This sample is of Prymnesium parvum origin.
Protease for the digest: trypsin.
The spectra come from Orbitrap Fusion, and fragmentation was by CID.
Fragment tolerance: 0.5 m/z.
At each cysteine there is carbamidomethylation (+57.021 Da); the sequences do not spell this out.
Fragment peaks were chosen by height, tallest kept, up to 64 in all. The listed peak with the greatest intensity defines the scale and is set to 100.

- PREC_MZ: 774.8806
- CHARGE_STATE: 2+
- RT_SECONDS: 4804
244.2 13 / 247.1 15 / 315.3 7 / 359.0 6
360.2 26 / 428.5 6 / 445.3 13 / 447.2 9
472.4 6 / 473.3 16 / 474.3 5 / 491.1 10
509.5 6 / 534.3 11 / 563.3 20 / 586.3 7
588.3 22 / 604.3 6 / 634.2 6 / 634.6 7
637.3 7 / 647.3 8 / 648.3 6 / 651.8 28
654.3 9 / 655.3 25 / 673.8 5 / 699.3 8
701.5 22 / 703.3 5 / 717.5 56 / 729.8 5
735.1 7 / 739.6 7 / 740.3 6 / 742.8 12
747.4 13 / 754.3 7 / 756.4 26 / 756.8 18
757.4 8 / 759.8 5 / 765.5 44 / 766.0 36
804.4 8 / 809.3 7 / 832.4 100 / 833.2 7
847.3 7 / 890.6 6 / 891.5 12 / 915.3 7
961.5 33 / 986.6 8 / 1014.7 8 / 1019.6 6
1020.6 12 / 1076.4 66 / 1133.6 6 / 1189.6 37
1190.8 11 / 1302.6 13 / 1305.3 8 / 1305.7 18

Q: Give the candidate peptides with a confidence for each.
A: FVLLDEPTAGM(+15.99)DPK (99%)

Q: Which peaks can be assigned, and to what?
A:
y2 244.2
b2 247.1
b3 360.2
a4 445.3
b4 473.3
b4 M+1 474.3
y5 563.3
y11-H2O(2+) 586.3
b5 588.3
y6 634.2
y12(2+) 651.8
b6-H2O 699.3
y13(2+) 701.5
b6 717.5
p-H2O(2+) 765.5
y8 832.4
y8 M+1 833.2
b8 915.3
y9 961.5
b9 986.6
y10 1076.4
y11 1189.6
y12 1302.6
b12 1305.7